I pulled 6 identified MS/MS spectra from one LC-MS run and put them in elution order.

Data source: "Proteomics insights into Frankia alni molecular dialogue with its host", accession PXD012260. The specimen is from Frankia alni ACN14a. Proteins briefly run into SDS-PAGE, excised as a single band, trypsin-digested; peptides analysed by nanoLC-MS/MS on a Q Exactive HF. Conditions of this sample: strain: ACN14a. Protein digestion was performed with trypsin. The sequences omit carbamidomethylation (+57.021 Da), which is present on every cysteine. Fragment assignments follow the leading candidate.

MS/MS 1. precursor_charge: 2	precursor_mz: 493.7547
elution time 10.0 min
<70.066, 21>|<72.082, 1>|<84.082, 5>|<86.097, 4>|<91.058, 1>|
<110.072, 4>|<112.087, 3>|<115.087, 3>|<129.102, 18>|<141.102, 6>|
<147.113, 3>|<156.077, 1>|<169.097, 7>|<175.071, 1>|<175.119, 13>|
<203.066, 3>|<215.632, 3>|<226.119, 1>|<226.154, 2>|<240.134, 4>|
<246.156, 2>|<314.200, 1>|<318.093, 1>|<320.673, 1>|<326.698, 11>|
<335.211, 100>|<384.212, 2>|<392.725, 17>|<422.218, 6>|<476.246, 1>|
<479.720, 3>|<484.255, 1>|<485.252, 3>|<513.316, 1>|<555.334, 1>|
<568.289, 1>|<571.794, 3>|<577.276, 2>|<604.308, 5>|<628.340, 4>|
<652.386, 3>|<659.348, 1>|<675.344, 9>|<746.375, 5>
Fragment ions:
* 175.119 = y1+ +R
* 246.156 = y2+ +A
* 476.246 = y4+ +TE
* 604.308 = y6+ +GA
* 675.344 = y7+ +A
* 746.375 = y8+ +A
* 422.218 = y9++ +P
* 240.134 = b3+ +AAP
* 115.087 = a2+
* 484.255 = precursor-H2O++
* 70.066 = immonium P
* 112.087 = immonium R-NH3
Sequence: AAPAAGATEAR isolated at M+1 (confidence 0.90)

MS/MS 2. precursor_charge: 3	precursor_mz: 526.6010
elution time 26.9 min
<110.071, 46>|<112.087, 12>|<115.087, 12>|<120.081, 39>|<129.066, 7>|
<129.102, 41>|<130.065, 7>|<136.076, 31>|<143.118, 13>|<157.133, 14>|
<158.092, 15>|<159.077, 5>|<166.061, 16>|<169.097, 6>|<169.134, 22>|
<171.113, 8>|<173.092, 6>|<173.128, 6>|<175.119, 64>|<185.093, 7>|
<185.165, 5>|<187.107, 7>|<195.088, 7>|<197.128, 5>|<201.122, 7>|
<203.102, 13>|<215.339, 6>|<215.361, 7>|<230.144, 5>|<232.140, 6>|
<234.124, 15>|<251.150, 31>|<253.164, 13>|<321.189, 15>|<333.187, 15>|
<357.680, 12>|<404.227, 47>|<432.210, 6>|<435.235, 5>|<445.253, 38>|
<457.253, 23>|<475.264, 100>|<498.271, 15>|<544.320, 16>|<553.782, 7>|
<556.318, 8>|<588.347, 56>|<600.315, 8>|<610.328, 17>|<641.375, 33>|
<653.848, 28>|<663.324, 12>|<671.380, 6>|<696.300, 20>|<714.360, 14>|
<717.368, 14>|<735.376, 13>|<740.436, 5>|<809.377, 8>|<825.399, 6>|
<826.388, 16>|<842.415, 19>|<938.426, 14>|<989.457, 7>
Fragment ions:
* 175.119 = y1+ +R
* 232.140 = y2+ +G
* 333.187 = y3+ +T
* 404.227 = y4+ +A
* 475.264 = y5+ +A
* 588.347 = y6+ +I
* 735.376 = y7+ +M(ox)
* 251.150 = b2+ +IH
* 600.315 = b5+ +TTF
* 714.360 = b6+ +N
* 357.680 = b6++
* 842.415 = b7+ +Q
* 989.457 = b8+ +M(ox)
* 158.092 = y1-NH3+
* 457.253 = y5-H2O+
* 671.380 = y7-CH4SO+
* 717.368 = y7-H2O+
* 553.782 = y10-H2O++
* 435.235 = b4-H2O+
* 825.399 = b7-NH3+
* 159.077 = int. TG
* 173.092 = int. AT
* 185.093 = int. TT-H2O
* 203.102 = int. TT
* 110.071 = immonium H
* 112.087 = immonium R-NH3
* 120.081 = immonium F
Sequence: IHTTFNQM(ox)IAATGR isolated at M+1 (confidence 0.99)

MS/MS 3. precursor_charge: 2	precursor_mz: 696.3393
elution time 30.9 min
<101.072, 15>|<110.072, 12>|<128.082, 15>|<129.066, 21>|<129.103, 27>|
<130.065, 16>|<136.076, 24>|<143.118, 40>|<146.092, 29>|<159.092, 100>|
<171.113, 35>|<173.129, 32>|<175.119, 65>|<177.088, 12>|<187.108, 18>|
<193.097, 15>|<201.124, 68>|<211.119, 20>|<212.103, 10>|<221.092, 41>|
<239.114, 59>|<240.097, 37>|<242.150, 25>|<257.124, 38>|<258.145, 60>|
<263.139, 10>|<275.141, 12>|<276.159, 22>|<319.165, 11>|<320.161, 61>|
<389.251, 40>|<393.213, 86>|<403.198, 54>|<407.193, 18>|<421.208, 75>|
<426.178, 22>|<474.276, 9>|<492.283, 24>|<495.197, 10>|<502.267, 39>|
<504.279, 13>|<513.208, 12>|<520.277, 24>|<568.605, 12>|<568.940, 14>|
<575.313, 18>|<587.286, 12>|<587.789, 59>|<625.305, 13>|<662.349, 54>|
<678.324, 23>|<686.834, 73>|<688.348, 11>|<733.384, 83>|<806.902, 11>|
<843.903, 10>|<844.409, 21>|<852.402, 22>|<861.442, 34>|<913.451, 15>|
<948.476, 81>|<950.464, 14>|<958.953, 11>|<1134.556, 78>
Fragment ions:
* 175.119 = y1+ +R
* 389.251 = y3+ +IT
* 504.279 = y4+ +D
* 575.313 = y5+ +A
* 662.349 = y6+ +S
* 733.384 = y7+ +A
* 861.442 = y8+ +Q
* 948.476 = y9+ +S
* 1134.556 = y10+ +W
* 257.124 = b2+ +QQ
* 844.409 = y8-NH3+
* 239.114 = b2-H2O+
* 240.097 = b2-NH3+
* 426.178 = b3-NH3+
* 513.208 = b4-NH3+
* 101.072 = a1+
* 686.834 = precursor-H2O++
* 159.092 = immonium W
Sequence: QQWSQASADITR isolated at M+1 (confidence 0.99)

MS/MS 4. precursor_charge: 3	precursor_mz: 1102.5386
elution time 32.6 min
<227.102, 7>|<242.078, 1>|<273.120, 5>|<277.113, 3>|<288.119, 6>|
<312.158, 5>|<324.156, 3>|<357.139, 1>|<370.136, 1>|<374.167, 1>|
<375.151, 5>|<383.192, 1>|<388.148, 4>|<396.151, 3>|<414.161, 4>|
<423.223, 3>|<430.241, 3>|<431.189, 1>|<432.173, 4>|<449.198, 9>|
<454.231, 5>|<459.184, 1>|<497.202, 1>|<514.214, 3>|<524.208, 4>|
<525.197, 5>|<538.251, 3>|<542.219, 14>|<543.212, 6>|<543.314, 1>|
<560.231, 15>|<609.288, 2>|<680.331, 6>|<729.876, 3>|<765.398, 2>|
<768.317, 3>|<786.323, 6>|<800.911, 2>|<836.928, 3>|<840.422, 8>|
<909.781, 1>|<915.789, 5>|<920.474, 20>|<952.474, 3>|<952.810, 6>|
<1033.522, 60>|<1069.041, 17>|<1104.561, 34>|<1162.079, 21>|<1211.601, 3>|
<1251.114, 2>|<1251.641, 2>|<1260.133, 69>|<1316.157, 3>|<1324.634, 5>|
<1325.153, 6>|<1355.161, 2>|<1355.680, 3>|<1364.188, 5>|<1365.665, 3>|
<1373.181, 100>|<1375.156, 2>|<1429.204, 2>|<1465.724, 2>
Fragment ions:
* 430.241 = y4+
* 729.876 = y17++
* 765.398 = y18++ +A
* 800.911 = y19++ +A
* 920.474 = y22++ +PAA
* 1033.522 = y24++ +PE
* 1069.041 = y25++ +A
* 1104.561 = y26++ +A
* 1162.079 = y27++ +D
* 1211.601 = y28++ +V
* 1260.133 = y29++ +P
* 1373.181 = y31++ +PE
* 1465.724 = y33++ +GQ
* 288.119 = b3+ +TAD
* 375.151 = b4+ +S
* 432.173 = b5+ +G
* 560.231 = b6+ +Q
* 786.323 = b8+ +PE
* 1364.188 = y31-H2O++
* 357.139 = b4-H2O+
* 414.161 = b5-H2O+
* 542.219 = b6-H2O+
* 768.317 = b8-H2O+
* 227.102 = int. PE
* 273.120 = int. SGQ
* 312.158 = int. PVD
* 324.156 = int. PEP
* 383.192 = int. PVDA
* 388.148 = int. DSGQ
* 423.223 = int. PEPV
* 454.231 = int. PVDAA
* 538.251 = int. PEPVD
* 609.288 = int. PEPVDA
Sequence: TADSGQPEPVDAAPEPAAAASGSTGGAAGGGRLPASR isolated at M+1 (confidence 0.90)

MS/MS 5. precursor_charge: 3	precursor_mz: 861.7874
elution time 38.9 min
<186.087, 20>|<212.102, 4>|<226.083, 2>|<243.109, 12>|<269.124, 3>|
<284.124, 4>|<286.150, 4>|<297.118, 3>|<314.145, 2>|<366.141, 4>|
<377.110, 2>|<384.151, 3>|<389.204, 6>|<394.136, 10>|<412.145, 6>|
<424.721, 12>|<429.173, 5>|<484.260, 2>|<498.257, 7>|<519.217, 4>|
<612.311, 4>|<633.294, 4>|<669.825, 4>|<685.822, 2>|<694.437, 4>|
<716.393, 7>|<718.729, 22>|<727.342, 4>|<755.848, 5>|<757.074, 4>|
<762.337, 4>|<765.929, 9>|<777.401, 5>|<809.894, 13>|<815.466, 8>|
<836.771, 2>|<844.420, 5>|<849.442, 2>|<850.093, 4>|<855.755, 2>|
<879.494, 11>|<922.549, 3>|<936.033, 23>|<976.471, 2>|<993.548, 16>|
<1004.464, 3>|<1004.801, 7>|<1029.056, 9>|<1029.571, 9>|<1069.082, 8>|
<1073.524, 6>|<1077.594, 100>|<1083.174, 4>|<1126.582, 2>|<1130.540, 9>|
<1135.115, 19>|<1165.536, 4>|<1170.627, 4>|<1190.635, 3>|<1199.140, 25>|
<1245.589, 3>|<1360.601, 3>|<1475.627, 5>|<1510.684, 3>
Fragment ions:
* 694.437 = y6+
* 922.549 = y8+ +VE
* 716.393 = y12++
* 765.929 = y13++ +V
* 815.466 = y14++ +V
* 879.494 = y15++ +Q
* 936.033 = y16++ +L
* 993.548 = y17++ +D
* 1077.594 = y19++ +PA
* 1135.115 = y20++ +D
* 1170.627 = y21++ +A
* 1199.140 = y22++ +G
* 186.087 = b2+ +GQ
* 243.109 = b3+ +G
* 314.145 = b4+ +A
* 429.173 = b5+ +D
* 1069.082 = y19-NH3++
* 226.083 = b3-NH3+
* 297.118 = b4-NH3+
* 412.145 = b5-NH3+
* 286.150 = a4+
* 284.124 = int. ADP
Sequence: GQGADPADLQVVTHRDVEHVALVR isolated at M+1 (confidence 0.99)

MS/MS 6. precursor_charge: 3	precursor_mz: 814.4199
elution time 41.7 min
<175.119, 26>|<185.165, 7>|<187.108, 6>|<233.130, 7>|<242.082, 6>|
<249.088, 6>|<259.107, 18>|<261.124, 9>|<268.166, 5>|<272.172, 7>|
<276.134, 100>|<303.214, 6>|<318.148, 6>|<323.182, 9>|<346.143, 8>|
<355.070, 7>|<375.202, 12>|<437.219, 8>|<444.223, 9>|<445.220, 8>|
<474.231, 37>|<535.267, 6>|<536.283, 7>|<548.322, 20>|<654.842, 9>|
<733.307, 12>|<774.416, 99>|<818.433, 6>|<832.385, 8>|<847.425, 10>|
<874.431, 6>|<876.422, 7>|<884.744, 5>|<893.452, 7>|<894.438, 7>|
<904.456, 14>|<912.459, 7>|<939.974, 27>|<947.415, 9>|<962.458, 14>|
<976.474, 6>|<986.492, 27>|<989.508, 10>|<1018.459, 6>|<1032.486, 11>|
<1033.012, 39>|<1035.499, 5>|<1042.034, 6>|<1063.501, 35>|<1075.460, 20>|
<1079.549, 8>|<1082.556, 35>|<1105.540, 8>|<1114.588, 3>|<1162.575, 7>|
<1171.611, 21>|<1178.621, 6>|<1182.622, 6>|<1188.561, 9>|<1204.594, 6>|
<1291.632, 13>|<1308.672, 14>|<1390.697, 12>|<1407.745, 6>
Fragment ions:
* 175.119 = y1+ +R
* 548.322 = y4+ +PYL
* 774.416 = y6+ +PE
* 445.220 = y7++ +D
* 986.492 = y8+ +P
* 1114.588 = y9+ +K
* 1171.611 = y10+ +G
* 1308.672 = y11+ +H
* 654.842 = y11++
* 1407.745 = y12+ +V
* 818.433 = y14++ +EV
* 904.456 = y16++ +GD
* 939.974 = y17++ +A
* 989.508 = y18++ +V
* 1033.012 = y19++ +S
* 1082.556 = y20++ +V
* 276.134 = b2+ +FQ
* 375.202 = b3+ +V
* 1032.486 = b10+
* 1291.632 = y11-NH3+
* 1390.697 = y12-NH3+
* 259.107 = b2-NH3+
* 444.223 = b4-H2O+
* 187.108 = int. VS
* 233.130 = int. PY-CO
* 261.124 = int. PY
* 323.182 = int. HGK
Sequence: FQVSVAGDEVVHGKPDPEPYLR isolated at M+2 (confidence 0.99)